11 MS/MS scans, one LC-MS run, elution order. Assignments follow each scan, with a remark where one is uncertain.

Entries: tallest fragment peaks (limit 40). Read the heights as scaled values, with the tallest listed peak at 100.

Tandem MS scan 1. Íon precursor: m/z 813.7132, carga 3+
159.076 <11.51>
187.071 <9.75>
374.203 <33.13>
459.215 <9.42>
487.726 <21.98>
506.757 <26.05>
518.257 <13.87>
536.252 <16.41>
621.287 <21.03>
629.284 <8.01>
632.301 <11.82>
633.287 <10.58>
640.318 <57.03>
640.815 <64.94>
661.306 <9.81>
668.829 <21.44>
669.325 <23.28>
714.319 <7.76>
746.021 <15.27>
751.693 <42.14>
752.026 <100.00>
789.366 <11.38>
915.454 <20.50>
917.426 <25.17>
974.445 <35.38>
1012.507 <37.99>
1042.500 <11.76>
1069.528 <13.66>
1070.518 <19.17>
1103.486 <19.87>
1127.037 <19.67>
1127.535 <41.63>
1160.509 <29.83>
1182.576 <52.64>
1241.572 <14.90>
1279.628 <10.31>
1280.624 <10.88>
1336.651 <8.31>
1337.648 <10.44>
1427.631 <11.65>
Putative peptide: GEP(+15.99)GPQGHAGAQGPP(+15.99)GPP(+15.99)GINGSP(+15.99)GGK, 40%; none of these, 60%
Fragment assignments:
159.076 <11.51> (a2)
187.071 <9.75> (b2)
374.203 <33.13> (y4)
459.215 <9.42> (unassigned)
487.726 <21.98> (unassigned)
506.757 <26.05> (y11(2+))
518.257 <13.87> (y6)
536.252 <16.41> (unassigned)
621.287 <21.03> (unassigned)
629.284 <8.01> (b14(2+))
632.301 <11.82> (y7)
633.287 <10.58> (unassigned)
640.318 <57.03> (y14(2+))
640.815 <64.94> (y14(2+) iso1)
661.306 <9.81> (unassigned)
668.829 <21.44> (y15(2+))
669.325 <23.28> (y15(2+) iso1)
714.319 <7.76> (b16(2+))
746.021 <15.27> (unassigned)
751.693 <42.14> (y25(3+))
752.026 <100.00> (y25(3+) iso1)
789.366 <11.38> (unassigned)
915.454 <20.50> (y10)
917.426 <25.17> (unassigned)
974.445 <35.38> (unassigned)
1012.507 <37.99> (y11)
1042.500 <11.76> (unassigned)
1069.528 <13.66> (y12)
1070.518 <19.17> (y24(2+))
1103.486 <19.87> (b12)
1127.037 <19.67> (y25(2+))
1127.535 <41.63> (y25(2+) iso1)
1160.509 <29.83> (b13)
1182.576 <52.64> (y13)
1241.572 <14.90> (unassigned)
1279.628 <10.31> (y14)
1280.624 <10.88> (y14 iso1)
1336.651 <8.31> (y15)
1337.648 <10.44> (y15 iso1)
1427.631 <11.65> (b16)

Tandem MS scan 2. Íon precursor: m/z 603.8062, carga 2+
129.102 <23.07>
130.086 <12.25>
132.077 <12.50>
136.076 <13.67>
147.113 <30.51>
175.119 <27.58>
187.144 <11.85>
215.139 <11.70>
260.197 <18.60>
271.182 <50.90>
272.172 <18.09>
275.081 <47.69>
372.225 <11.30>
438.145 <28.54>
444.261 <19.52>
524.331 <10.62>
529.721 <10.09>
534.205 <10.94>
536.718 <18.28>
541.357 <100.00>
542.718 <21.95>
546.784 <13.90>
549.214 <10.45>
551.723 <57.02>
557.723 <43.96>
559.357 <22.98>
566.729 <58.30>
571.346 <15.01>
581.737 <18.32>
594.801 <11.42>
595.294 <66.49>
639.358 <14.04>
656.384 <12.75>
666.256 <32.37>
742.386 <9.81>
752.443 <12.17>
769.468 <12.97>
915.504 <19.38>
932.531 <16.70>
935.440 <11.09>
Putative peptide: NC(+57.02)YLDIRPR, 99%
Chemical formula: C51H83N17O15S | Mass error: +0.3 ppm | Order taken from the database: I6-R7
Fragment assignments:
129.102 <23.07> (unassigned)
130.086 <12.25> (unassigned)
132.077 <12.50> (unassigned)
136.076 <13.67> (imm Y)
147.113 <30.51> (unassigned)
175.119 <27.58> (y1)
187.144 <11.85> (unassigned)
215.139 <11.70> (unassigned)
260.197 <18.60> (unassigned)
271.182 <50.90> (y4(2+))
272.172 <18.09> (y2)
275.081 <47.69> (b2)
372.225 <11.30> (unassigned)
438.145 <28.54> (b3)
444.261 <19.52> (unassigned)
524.331 <10.62> (y4-NH3)
529.721 <10.09> (unassigned)
534.205 <10.94> (b4-NH3)
536.718 <18.28> (unassigned)
541.357 <100.00> (y4)
542.718 <21.95> (unassigned)
546.784 <13.90> (y8(2+))
549.214 <10.45> (unassigned)
551.723 <57.02> (unassigned)
557.723 <43.96> (unassigned)
559.357 <22.98> (unassigned)
566.729 <58.30> (unassigned)
571.346 <15.01> (unassigned)
581.737 <18.32> (unassigned)
594.801 <11.42> (precursor-H2O(2+))
595.294 <66.49> (precursor-NH3(2+))
639.358 <14.04> (y5-NH3)
656.384 <12.75> (y5)
666.256 <32.37> (b5)
742.386 <9.81> (unassigned)
752.443 <12.17> (y6-NH3)
769.468 <12.97> (y6)
915.504 <19.38> (y7-NH3)
932.531 <16.70> (y7)
935.440 <11.09> (b7)

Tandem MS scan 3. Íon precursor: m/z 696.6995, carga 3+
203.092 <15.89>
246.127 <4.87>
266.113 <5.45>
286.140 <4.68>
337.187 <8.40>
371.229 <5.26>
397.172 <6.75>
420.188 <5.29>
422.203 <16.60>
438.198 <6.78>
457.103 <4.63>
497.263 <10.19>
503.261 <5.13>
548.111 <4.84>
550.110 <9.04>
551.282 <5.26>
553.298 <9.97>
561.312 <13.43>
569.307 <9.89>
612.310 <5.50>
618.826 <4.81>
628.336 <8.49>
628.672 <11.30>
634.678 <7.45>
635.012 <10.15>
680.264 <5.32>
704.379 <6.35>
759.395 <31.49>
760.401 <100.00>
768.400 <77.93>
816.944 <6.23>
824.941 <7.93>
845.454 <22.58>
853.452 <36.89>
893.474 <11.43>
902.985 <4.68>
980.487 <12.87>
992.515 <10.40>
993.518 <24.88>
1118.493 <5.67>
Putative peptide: EGPVGLP(+15.99)GIDGRP(+15.99)GP(+15.99)IGPAGAR, 15%; EGPVGLP(+15.99)GIDGRP(+15.99)GPIGP(+15.99)AGAR, 15%; EGP(+15.99)VGLP(+15.99)GIDGRP(+15.99)GPIGPAGAR, 5%; none of these, 65%
Fragment assignments, assuming the first:
203.092 <15.89> (unassigned)
246.127 <4.87> (unassigned)
266.113 <5.45> (b3-H2O)
286.140 <4.68> (int GID)
337.187 <8.40> (unassigned)
371.229 <5.26> (unassigned)
397.172 <6.75> (unassigned)
420.188 <5.29> (unassigned)
422.203 <16.60> (b5-H2O)
438.198 <6.78> (unassigned)
457.103 <4.63> (unassigned)
497.263 <10.19> (unassigned)
503.261 <5.13> (unassigned)
548.111 <4.84> (unassigned)
550.110 <9.04> (unassigned)
551.282 <5.26> (int P(+15.99)GP(+15.99)IGP)
553.298 <9.97> (b6)
561.312 <13.43> (unassigned)
569.307 <9.89> (y12(2+))
612.310 <5.50> (int P(+15.99)GIDGR)
618.826 <4.81> (unassigned)
628.336 <8.49> (unassigned)
628.672 <11.30> (unassigned)
634.678 <7.45> (y20(3+))
635.012 <10.15> (y20(3+) iso1)
680.264 <5.32> (unassigned)
704.379 <6.35> (unassigned)
759.395 <31.49> (y16-H2O(2+))
760.401 <100.00> (unassigned)
768.400 <77.93> (y16(2+))
816.944 <6.23> (unassigned)
824.941 <7.93> (y17(2+))
845.454 <22.58> (unassigned)
853.452 <36.89> (y18(2+))
893.474 <11.43> (unassigned)
902.985 <4.68> (y19(2+))
980.487 <12.87> (unassigned)
992.515 <10.40> (unassigned)
993.518 <24.88> (unassigned)
1118.493 <5.67> (unassigned)

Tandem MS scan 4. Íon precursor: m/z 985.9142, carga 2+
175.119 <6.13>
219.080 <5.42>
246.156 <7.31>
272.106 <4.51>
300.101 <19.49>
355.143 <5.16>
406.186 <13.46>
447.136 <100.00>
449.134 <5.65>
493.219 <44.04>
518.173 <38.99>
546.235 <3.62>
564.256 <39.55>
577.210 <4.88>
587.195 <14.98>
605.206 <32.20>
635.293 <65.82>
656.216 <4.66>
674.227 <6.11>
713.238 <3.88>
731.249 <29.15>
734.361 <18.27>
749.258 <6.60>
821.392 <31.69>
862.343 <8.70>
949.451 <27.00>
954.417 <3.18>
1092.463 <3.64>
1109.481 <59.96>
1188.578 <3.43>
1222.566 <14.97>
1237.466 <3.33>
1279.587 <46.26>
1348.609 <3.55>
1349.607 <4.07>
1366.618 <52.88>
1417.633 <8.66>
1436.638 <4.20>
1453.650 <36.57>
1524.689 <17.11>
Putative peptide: C(+39.99)GVM(+15.99)ASSGLC(+57.02)QSVAASC(+57.02)AR, 70%; none of these, 30%
Fragment assignments:
175.119 <6.13> (y1)
219.080 <5.42> (int M(+15.99)A)
246.156 <7.31> (y2)
272.106 <4.51> (a3)
300.101 <19.49> (b3)
355.143 <5.16> (unassigned)
406.186 <13.46> (y3)
447.136 <100.00> (b4)
449.134 <5.65> (unassigned)
493.219 <44.04> (y4)
518.173 <38.99> (b5)
546.235 <3.62> (unassigned)
564.256 <39.55> (y5)
577.210 <4.88> (a6)
587.195 <14.98> (b6-H2O)
605.206 <32.20> (b6)
635.293 <65.82> (y6)
656.216 <4.66> (unassigned)
674.227 <6.11> (b7-H2O)
713.238 <3.88> (unassigned)
731.249 <29.15> (b8-H2O)
734.361 <18.27> (y7)
749.258 <6.60> (b8)
821.392 <31.69> (y8)
862.343 <8.70> (b9)
949.451 <27.00> (y9)
954.417 <3.18> (unassigned)
1092.463 <3.64> (y10-NH3)
1109.481 <59.96> (y10)
1188.578 <3.43> (unassigned)
1222.566 <14.97> (y11)
1237.466 <3.33> (b12)
1279.587 <46.26> (y12)
1348.609 <3.55> (y13-H2O)
1349.607 <4.07> (y13-H2O iso1)
1366.618 <52.88> (y13)
1417.633 <8.66> (unassigned)
1436.638 <4.20> (unassigned)
1453.650 <36.57> (y14)
1524.689 <17.11> (y15)

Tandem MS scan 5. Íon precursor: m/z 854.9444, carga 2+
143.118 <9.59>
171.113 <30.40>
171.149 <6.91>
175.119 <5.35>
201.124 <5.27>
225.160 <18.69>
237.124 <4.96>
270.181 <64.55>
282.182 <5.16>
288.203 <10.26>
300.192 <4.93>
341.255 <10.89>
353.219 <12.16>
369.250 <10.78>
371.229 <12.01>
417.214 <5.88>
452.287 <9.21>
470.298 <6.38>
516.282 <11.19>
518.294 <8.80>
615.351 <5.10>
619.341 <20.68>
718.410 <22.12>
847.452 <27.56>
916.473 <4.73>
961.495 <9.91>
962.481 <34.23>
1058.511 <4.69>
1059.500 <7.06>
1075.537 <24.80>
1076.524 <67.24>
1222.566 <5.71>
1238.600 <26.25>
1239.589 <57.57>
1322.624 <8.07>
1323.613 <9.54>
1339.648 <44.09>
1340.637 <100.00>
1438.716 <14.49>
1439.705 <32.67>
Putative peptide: VAVVTYNN(+0.98)EVTTEIR, 90%; VAVVTYN(+0.98)NEVTTEIR, 5%
Chemical formula: C74H121N19O27 | Mass error: +3.7 ppm | Order taken from the database: V1-A2, T12-E13
Fragment assignments, assuming the first:
143.118 <9.59> (a2)
171.113 <30.40> (b2)
171.149 <6.91> (unassigned)
175.119 <5.35> (y1)
201.124 <5.27> (int VT)
225.160 <18.69> (unassigned)
237.124 <4.96> (unassigned)
270.181 <64.55> (b3)
282.182 <5.16> (int VVT-H2O)
288.203 <10.26> (y2)
300.192 <4.93> (int VVT)
341.255 <10.89> (a4)
353.219 <12.16> (unassigned)
369.250 <10.78> (b4)
371.229 <12.01> (int AVVT)
417.214 <5.88> (unassigned)
452.287 <9.21> (b5-H2O)
470.298 <6.38> (b5)
516.282 <11.19> (unassigned)
518.294 <8.80> (y4)
615.351 <5.10> (b6-H2O)
619.341 <20.68> (y5)
718.410 <22.12> (y6)
847.452 <27.56> (y7)
916.473 <4.73> (unassigned)
961.495 <9.91> (unassigned)
962.481 <34.23> (y8)
1058.511 <4.69> (y9-H2O)
1059.500 <7.06> (y9-NH3)
1075.537 <24.80> (unassigned)
1076.524 <67.24> (y9)
1222.566 <5.71> (y10-NH3)
1238.600 <26.25> (unassigned)
1239.589 <57.57> (y10)
1322.624 <8.07> (y11-H2O)
1323.613 <9.54> (y11-NH3)
1339.648 <44.09> (unassigned)
1340.637 <100.00> (y11)
1438.716 <14.49> (unassigned)
1439.705 <32.67> (y12)

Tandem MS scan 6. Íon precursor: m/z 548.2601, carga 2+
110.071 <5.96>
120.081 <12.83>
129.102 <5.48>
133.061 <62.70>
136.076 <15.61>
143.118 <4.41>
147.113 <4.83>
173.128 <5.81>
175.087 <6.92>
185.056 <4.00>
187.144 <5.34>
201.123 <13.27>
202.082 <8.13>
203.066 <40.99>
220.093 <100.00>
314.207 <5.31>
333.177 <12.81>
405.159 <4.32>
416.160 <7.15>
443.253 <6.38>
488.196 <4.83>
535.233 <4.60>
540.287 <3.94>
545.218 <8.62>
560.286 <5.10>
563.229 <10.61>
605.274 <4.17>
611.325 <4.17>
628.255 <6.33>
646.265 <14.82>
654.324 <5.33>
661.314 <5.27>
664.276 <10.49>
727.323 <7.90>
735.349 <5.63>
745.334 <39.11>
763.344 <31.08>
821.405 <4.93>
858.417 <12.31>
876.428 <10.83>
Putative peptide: TGPC(+57.02)FTVISN, 99%
Chemical formula: C47H74N12O16S | Mass error: -0.9 ppm | Order taken from the database: T1-C4
Fragment assignments:
110.071 <5.96> (unassigned)
120.081 <12.83> (imm F)
129.102 <5.48> (unassigned)
133.061 <62.70> (y1)
136.076 <15.61> (unassigned)
143.118 <4.41> (unassigned)
147.113 <4.83> (unassigned)
173.128 <5.81> (int TV-CO)
175.087 <6.92> (unassigned)
185.056 <4.00> (unassigned)
187.144 <5.34> (unassigned)
201.123 <13.27> (int TV)
202.082 <8.13> (y2-H2O)
203.066 <40.99> (y2-NH3)
220.093 <100.00> (y2)
314.207 <5.31> (int TVI)
333.177 <12.81> (y3)
405.159 <4.32> (int PC(+57.02)F)
416.160 <7.15> (b4)
443.253 <6.38> (unassigned)
488.196 <4.83> (unassigned)
535.233 <4.60> (a5)
540.287 <3.94> (unassigned)
545.218 <8.62> (b5-H2O)
560.286 <5.10> (unassigned)
563.229 <10.61> (b5)
605.274 <4.17> (int PC(+57.02)FTV)
611.325 <4.17> (unassigned)
628.255 <6.33> (unassigned)
646.265 <14.82> (b6-H2O)
654.324 <5.33> (unassigned)
661.314 <5.27> (unassigned)
664.276 <10.49> (b6)
727.323 <7.90> (unassigned)
735.349 <5.63> (a7)
745.334 <39.11> (b7-H2O)
763.344 <31.08> (b7)
821.405 <4.93> (unassigned)
858.417 <12.31> (b8-H2O)
876.428 <10.83> (b8)

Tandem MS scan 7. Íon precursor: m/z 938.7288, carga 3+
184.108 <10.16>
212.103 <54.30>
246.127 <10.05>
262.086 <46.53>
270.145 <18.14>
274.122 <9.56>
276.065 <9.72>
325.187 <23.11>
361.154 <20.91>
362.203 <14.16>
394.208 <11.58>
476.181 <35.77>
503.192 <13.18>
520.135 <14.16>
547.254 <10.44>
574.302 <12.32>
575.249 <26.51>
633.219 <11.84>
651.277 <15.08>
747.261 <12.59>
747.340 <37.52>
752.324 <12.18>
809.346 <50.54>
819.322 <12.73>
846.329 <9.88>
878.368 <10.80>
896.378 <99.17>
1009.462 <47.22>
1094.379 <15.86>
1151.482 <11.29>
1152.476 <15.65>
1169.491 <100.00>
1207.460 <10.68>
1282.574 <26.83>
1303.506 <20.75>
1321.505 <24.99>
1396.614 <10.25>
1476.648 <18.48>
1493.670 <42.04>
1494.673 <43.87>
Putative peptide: TC(+57.02)VDVN(+0.98)EC(+57.02)DLNPNIC(+57.02)LSGTC(+57.02)ENTK, 95%
Chemical formula: C110H180N32O46S4 | Mass error: +1.2 ppm | Order taken from the database: T1-C2, N6-E7, C8-D9, N22-K24
Fragment assignments:
184.108 <10.16> (int NP-CO)
212.103 <54.30> (int NP)
246.127 <10.05> (y4(2+))
262.086 <46.53> (b2)
270.145 <18.14> (unassigned)
274.122 <9.56> (int IC(+57.02))
276.065 <9.72> (int C(+57.02)D)
325.187 <23.11> (int LNP)
361.154 <20.91> (b3)
362.203 <14.16> (y3)
394.208 <11.58> (unassigned)
476.181 <35.77> (b4)
503.192 <13.18> (int C(+57.02)DLN)
520.135 <14.16> (int N(+0.98)EC(+57.02)D)
547.254 <10.44> (a5)
574.302 <12.32> (unassigned)
575.249 <26.51> (b5)
633.219 <11.84> (unassigned)
651.277 <15.08> (y5)
747.261 <12.59> (unassigned)
747.340 <37.52> (y13(2+))
752.324 <12.18> (y6)
809.346 <50.54> (y7)
819.322 <12.73> (b7)
846.329 <9.88> (unassigned)
878.368 <10.80> (y8-H2O)
896.378 <99.17> (y8)
1009.462 <47.22> (y9)
1094.379 <15.86> (b9)
1151.482 <11.29> (y10-H2O)
1152.476 <15.65> (y10-NH3)
1169.491 <100.00> (y10)
1207.460 <10.68> (b10)
1282.574 <26.83> (y11)
1303.506 <20.75> (unassigned)
1321.505 <24.99> (b11)
1396.614 <10.25> (y12)
1476.648 <18.48> (y13-NH3)
1493.670 <42.04> (y13)
1494.673 <43.87> (y13 iso1)

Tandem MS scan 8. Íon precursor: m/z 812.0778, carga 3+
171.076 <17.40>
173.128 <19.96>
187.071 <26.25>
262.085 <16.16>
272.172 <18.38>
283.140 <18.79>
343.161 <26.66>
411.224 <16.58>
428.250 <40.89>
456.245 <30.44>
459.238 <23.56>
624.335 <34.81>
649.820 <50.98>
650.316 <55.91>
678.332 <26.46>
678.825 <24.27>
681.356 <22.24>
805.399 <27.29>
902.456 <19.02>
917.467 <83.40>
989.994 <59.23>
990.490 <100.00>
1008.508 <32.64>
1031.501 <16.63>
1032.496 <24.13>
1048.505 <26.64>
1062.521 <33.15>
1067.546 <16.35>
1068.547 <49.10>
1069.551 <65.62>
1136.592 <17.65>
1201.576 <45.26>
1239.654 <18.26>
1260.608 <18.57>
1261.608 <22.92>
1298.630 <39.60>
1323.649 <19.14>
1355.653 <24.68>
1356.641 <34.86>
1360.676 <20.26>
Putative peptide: GEVGLP(+15.99)GLSGPVGP(+15.99)P(+15.99)GNP(+15.99)GANGLTGAK, 30%; none of these, 70%
Fragment assignments:
171.076 <17.40> (unassigned)
173.128 <19.96> (unassigned)
187.071 <26.25> (b2)
262.085 <16.16> (unassigned)
272.172 <18.38> (unassigned)
283.140 <18.79> (unassigned)
343.161 <26.66> (b4)
411.224 <16.58> (unassigned)
428.250 <40.89> (a5)
456.245 <30.44> (b5)
459.238 <23.56> (unassigned)
624.335 <34.81> (unassigned)
649.820 <50.98> (y14(2+))
650.316 <55.91> (y14(2+) iso1)
678.332 <26.46> (y15(2+))
678.825 <24.27> (unassigned)
681.356 <22.24> (unassigned)
805.399 <27.29> (unassigned)
902.456 <19.02> (unassigned)
917.467 <83.40> (unassigned)
989.994 <59.23> (y22(2+))
990.490 <100.00> (y22(2+) iso1)
1008.508 <32.64> (unassigned)
1031.501 <16.63> (unassigned)
1032.496 <24.13> (unassigned)
1048.505 <26.64> (unassigned)
1062.521 <33.15> (unassigned)
1067.546 <16.35> (unassigned)
1068.547 <49.10> (unassigned)
1069.551 <65.62> (unassigned)
1136.592 <17.65> (b13)
1201.576 <45.26> (unassigned)
1239.654 <18.26> (unassigned)
1260.608 <18.57> (unassigned)
1261.608 <22.92> (unassigned)
1298.630 <39.60> (y14)
1323.649 <19.14> (unassigned)
1355.653 <24.68> (y15)
1356.641 <34.86> (unassigned)
1360.676 <20.26> (unassigned)

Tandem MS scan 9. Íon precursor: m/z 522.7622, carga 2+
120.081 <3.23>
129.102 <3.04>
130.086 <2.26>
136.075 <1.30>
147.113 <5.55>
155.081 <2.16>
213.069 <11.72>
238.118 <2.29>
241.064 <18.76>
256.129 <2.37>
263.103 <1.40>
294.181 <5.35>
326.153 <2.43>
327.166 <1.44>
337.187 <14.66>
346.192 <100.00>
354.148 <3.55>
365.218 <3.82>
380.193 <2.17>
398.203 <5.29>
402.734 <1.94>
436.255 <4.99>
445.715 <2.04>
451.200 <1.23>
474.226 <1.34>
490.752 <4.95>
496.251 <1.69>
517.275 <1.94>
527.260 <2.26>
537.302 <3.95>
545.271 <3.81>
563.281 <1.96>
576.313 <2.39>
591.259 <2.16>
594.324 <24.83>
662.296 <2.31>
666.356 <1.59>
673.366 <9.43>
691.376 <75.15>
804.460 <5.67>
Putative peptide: C(+39.99)PLPGTAAFK, 75%; none of these, 25%
Fragment assignments:
120.081 <3.23> (imm F)
129.102 <3.04> (y1-H2O)
130.086 <2.26> (y1-NH3)
136.075 <1.30> (unassigned)
147.113 <5.55> (y1)
155.081 <2.16> (int PG)
213.069 <11.72> (a2)
238.118 <2.29> (int PGT-H2O)
241.064 <18.76> (b2)
256.129 <2.37> (int PGT)
263.103 <1.40> (unassigned)
294.181 <5.35> (y2)
326.153 <2.43> (a3)
327.166 <1.44> (int PGTA)
337.187 <14.66> (y7-H2O(2+))
346.192 <100.00> (y7(2+))
354.148 <3.55> (b3)
365.218 <3.82> (y3)
380.193 <2.17> (unassigned)
398.203 <5.29> (int PGTAA)
402.734 <1.94> (y8(2+))
436.255 <4.99> (y4)
445.715 <2.04> (unassigned)
451.200 <1.23> (b4)
474.226 <1.34> (unassigned)
490.752 <4.95> (unassigned)
496.251 <1.69> (unassigned)
517.275 <1.94> (unassigned)
527.260 <2.26> (unassigned)
537.302 <3.95> (y5)
545.271 <3.81> (int PGTAAF)
563.281 <1.96> (unassigned)
576.313 <2.39> (y6-H2O)
591.259 <2.16> (b6-H2O)
594.324 <24.83> (y6)
662.296 <2.31> (b7-H2O)
666.356 <1.59> (unassigned)
673.366 <9.43> (y7-H2O)
691.376 <75.15> (y7)
804.460 <5.67> (y8)

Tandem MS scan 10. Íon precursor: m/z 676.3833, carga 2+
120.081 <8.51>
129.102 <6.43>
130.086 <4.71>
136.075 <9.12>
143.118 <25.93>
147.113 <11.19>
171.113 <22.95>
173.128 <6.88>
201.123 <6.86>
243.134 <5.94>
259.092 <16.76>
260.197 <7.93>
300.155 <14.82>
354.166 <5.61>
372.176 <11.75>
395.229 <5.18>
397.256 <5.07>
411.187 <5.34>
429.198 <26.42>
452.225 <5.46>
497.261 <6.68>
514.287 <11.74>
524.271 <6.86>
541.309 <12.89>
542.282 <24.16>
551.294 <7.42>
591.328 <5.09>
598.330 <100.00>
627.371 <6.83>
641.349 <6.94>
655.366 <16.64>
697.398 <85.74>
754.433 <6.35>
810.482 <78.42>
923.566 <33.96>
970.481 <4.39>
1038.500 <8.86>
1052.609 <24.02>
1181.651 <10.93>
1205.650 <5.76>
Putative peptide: GLEQ(+0.98)LLVGGSHLK, 99%
Chemical formula: C60H102N16O19 | Mass error: +1.0 ppm | Order taken from the database: G1-L2, G9-S10
Fragment assignments:
120.081 <8.51> (unassigned)
129.102 <6.43> (y1-H2O)
130.086 <4.71> (y1-NH3)
136.075 <9.12> (unassigned)
143.118 <25.93> (a2)
147.113 <11.19> (y1)
171.113 <22.95> (b2)
173.128 <6.88> (unassigned)
201.123 <6.86> (unassigned)
243.134 <5.94> (int LE)
259.092 <16.76> (int EQ(+0.98))
260.197 <7.93> (y2)
300.155 <14.82> (b3)
354.166 <5.61> (int LEQ(+0.98)-H2O)
372.176 <11.75> (int LEQ(+0.98))
395.229 <5.18> (unassigned)
397.256 <5.07> (y3)
411.187 <5.34> (b4-H2O)
429.198 <26.42> (b4)
452.225 <5.46> (unassigned)
497.261 <6.68> (unassigned)
514.287 <11.74> (a5)
524.271 <6.86> (b5-H2O)
541.309 <12.89> (y5)
542.282 <24.16> (b5)
551.294 <7.42> (unassigned)
591.328 <5.09> (y11(2+))
598.330 <100.00> (y6)
627.371 <6.83> (a6)
641.349 <6.94> (unassigned)
655.366 <16.64> (b6)
697.398 <85.74> (y7)
754.433 <6.35> (b7)
810.482 <78.42> (y8)
923.566 <33.96> (y9)
970.481 <4.39> (unassigned)
1038.500 <8.86> (unassigned)
1052.609 <24.02> (y10)
1181.651 <10.93> (y11)
1205.650 <5.76> (b12)

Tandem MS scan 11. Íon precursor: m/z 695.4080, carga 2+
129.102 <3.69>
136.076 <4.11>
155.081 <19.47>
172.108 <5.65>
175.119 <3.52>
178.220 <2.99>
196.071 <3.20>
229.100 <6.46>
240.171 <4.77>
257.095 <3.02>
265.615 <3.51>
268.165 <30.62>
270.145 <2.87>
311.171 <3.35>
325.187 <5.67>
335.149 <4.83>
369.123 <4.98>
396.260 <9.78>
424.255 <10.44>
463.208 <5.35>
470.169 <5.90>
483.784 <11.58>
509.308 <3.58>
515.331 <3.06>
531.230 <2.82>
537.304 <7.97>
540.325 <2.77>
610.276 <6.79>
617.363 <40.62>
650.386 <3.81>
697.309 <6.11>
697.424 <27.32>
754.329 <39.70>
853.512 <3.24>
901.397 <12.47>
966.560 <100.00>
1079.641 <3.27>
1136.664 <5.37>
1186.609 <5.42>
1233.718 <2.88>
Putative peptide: GVPGLP(+15.99)GVP(+15.99)GLLGPK, 40%; none of these, 60%
Fragment assignments:
129.102 <3.69> (a2)
136.076 <4.11> (unassigned)
155.081 <19.47> (int PG)
172.108 <5.65> (unassigned)
175.119 <3.52> (unassigned)
178.220 <2.99> (unassigned)
196.071 <3.20> (unassigned)
229.100 <6.46> (unassigned)
240.171 <4.77> (unassigned)
257.095 <3.02> (unassigned)
265.615 <3.51> (unassigned)
268.165 <30.62> (int PGL)
270.145 <2.87> (int P(+15.99)GV)
311.171 <3.35> (b4)
325.187 <5.67> (unassigned)
335.149 <4.83> (unassigned)
369.123 <4.98> (unassigned)
396.260 <9.78> (y4-H2O)
424.255 <10.44> (b5)
463.208 <5.35> (unassigned)
470.169 <5.90> (unassigned)
483.784 <11.58> (y10(2+))
509.308 <3.58> (a6)
515.331 <3.06> (unassigned)
531.230 <2.82> (unassigned)
537.304 <7.97> (b6)
540.325 <2.77> (y11(2+))
610.276 <6.79> (unassigned)
617.363 <40.62> (y13(2+))
650.386 <3.81> (unassigned)
697.309 <6.11> (unassigned)
697.424 <27.32> (y7)
754.329 <39.70> (unassigned)
853.512 <3.24> (y9)
901.397 <12.47> (unassigned)
966.560 <100.00> (y10)
1079.641 <3.27> (y11)
1136.664 <5.37> (y12)
1186.609 <5.42> (unassigned)
1233.718 <2.88> (y13)

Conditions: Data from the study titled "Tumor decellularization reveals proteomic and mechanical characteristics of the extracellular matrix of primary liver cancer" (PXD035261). The material is from Homo sapiens. The study characterizes the extracellular matrix of primary liver cancers (hepatocellular carcinoma and cholangiocarcinoma) by decellularizing tumor and adjacent liver tissue and profiling the matrix proteome, alongside mechanical testing. Tumor and adjacent non-tumor matrix scaffolds from patients were analyzed by label-free proteomics, some with repeat injections. Peptides were produced with trypsin as the protease. Instrument: Orbitrap Fusion Lumos, HCD.